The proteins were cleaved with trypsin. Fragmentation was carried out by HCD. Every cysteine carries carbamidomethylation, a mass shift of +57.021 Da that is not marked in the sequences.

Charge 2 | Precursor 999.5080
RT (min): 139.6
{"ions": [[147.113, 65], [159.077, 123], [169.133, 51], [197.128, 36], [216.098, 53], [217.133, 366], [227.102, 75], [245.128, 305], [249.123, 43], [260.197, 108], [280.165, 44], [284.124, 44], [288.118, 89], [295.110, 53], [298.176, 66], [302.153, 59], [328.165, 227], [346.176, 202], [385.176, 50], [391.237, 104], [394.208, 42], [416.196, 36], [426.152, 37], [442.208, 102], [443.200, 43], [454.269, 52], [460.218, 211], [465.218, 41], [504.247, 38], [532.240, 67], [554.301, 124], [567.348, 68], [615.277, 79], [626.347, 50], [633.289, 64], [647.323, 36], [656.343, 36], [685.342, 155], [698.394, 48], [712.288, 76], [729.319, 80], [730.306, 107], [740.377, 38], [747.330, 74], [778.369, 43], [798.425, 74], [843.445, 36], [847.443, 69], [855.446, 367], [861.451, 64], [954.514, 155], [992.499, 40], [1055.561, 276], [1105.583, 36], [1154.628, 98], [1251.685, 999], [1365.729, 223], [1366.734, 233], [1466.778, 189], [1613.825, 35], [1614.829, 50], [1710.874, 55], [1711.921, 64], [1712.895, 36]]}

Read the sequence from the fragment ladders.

A precursor at m/z 999.5080 with charge 2+ means a neutral mass of 1997.001 Da.

y ladder, starting at 19.018 for water plus a proton, read from the C-terminus:
y1 147.113: +128.095 = K
y2 260.197: +113.084 = L/I
y3 391.237: +131.040 = M
y4 554.301: +163.064 = Y
y5 685.342: +131.041 = M
y6 798.425: +113.083 = L/I
y7 855.446: +57.021 = G
y8 954.514: +99.068 = V
y9 1055.561: +101.047 = T
y10 1154.628: +99.067 = V
y11 1251.685: +97.057 = P
y12 1365.729: +114.044 = N
y13 1466.778: +101.049 = T
MH+ minus the last y ion: 531.23 = unidentified residues

The b ladder begins at 1.007 (a proton) and is read from the N-terminus:
b2 159.077: +158.070 = possibly A + S, or G + T
b3 288.118: +129.041 = E
b4 385.176: +97.058 = P
b5 532.240: +147.064 = F
b6 633.289: +101.049 = T
b7 747.330: +114.041 = N

So far the sequence reads (158.070 Da)EPFTNPVTVGLMYMLK, with masses in place of the unread parts. L = Leu or Ile.

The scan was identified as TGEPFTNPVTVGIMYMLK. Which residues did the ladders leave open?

- TG: calculated 158.069, observed 158.070
The whole peptide comes to 1997.000 Da, against 1997.001 measured.

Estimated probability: 99%
Ion assignments: y(1) (147.113), b(2) (159.077), int. PV-CO (169.133), int. PV (197.128), int. TN (216.098), int. PF-CO (217.133), int. EP (227.102), int. PF (245.128), int. FT (249.123), y(2) (260.197), int. PVT-H2O (280.165), int. GEP (284.124), b(3) (288.118), int. MY (295.110), int. PVT (298.176), int. GIM (302.153), int. PFT-H2O (328.165), int. PFT (346.176), b(4) (385.176), y(3) (391.237), int. MYM (426.152), int. PVTVG (454.269), int. PFTN (460.218), int. GIMY (465.218), a(5) (504.247), b(5) (532.240), y(4) (554.301), int. PVTVGI (567.348), b(6)-H2O (615.277), y(11) 2+ (626.347), b(6) (633.289), int. PFTNPV (656.343), y(5) (685.342), b(7)-H2O (729.319), b(7)-NH3 (730.306), b(7) (747.330), y(6) (798.425), y(15)-NH3 2+ (847.443), y(7) (855.446), y(8) (954.514), y(9) (1055.561), y(10) (1154.628), y(11) (1251.685), y(12) (1365.729), y(12) M+1 (1366.734), y(13) (1466.778), y(14) (1613.825), y(14) M+1 (1614.829)